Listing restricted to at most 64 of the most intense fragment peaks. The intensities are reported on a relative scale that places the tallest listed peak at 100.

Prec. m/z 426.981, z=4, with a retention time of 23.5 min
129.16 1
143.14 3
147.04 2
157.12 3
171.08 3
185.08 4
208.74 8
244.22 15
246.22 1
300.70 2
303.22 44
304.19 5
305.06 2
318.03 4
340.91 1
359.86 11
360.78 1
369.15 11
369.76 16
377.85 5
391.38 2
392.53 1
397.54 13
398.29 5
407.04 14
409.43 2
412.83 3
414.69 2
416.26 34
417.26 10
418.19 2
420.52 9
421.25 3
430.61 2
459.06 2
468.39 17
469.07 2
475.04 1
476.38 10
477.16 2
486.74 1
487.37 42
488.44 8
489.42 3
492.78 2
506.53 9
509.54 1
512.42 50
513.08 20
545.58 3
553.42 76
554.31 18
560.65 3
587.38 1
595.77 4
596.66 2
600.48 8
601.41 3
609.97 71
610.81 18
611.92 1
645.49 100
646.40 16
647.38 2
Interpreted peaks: a2 (143.14); b2 (171.08); y4^2 (208.74); y5^2 (244.22); y3 (303.22); y8^2 (377.85); b12^3 (407.04); y4 (416.26); y4+i (417.26); b14^3 (468.39); b9^2 (476.38); y5 (487.37); y5+i (488.44); y15^3 (512.42); b11^2 (553.42); y6 (600.48); y6+i (601.41); b12^2 (609.97); b13^2 (645.49)
Candidate: AVAFHGHAC(+57.02)PGLAIGVK
Match probability: 0.99
Competing matches: none
Monoisotopic mass: 1703.8930 Da
Share of listed intensity explained: 70%
Bond coverage: 6 of 16
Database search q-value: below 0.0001
Neutral mass: 1703.895 Da
Residues whose order the peaks leave open: A1-V2, A3-C9, P10-G11, G15-K17

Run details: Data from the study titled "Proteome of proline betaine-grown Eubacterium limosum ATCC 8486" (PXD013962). This sample is of Eubacterium limosum origin. Recorded for this sample: strain: ATCC 8486; material: cells; medium: defined medium with 50 mM proline betaine; treatment: growth substrate proline betaine. Proteolysis: trypsin. Instrument of acquisition: Orbitrap Fusion. Fragment tolerance: 0.5 m/z.